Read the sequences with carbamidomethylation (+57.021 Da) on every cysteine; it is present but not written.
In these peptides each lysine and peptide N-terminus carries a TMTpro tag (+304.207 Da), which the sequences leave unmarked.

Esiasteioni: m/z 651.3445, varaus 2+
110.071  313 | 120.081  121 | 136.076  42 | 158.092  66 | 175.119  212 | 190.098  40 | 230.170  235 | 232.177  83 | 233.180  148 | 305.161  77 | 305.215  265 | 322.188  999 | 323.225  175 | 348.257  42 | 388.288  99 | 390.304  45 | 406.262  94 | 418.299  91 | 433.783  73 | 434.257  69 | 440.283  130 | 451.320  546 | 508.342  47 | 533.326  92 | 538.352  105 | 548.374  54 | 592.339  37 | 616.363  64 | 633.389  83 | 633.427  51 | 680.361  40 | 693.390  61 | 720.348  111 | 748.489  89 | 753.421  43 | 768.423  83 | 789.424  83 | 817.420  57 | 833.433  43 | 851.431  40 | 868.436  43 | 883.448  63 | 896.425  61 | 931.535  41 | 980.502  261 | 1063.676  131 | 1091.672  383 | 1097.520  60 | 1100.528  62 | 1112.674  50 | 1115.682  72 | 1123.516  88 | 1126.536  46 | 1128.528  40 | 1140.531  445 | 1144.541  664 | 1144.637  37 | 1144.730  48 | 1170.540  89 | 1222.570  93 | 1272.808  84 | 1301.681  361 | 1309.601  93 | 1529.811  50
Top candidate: TWTTADFR
Est. probability: 98%
Could also be: none found
Modified residues: only the fixed ones
Chemical formula: C53[13C]7H89N13[15N]2O17
Precursor error: +0.6 ppm
Bonds covered: 5 of 7
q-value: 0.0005
Protein match: A kinase (PRKA) anchor protein 8-like (Akap8l, A0A9K3Y6N0)
Fragment matches: 120.081 imm. F, 158.092 y1-NH3, 175.119 y1, 305.161 y2-NH3, 305.215 cleaved tag, 322.188 y2, 406.262 b1, 592.339 b2, 693.390 b3, 896.425 y7, 980.502 b6, 1301.681 parent

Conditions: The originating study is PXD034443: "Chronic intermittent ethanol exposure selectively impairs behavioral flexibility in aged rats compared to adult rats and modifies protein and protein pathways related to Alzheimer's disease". The specimen is from Rattus norvegicus. The sample: material: hippocampus; time: aged (70 weeks old at start); tmt mix: ethanol gavage and water gavage rats; fraction: 4. For digestion, trypsin was used. Run on Q Exactive HF.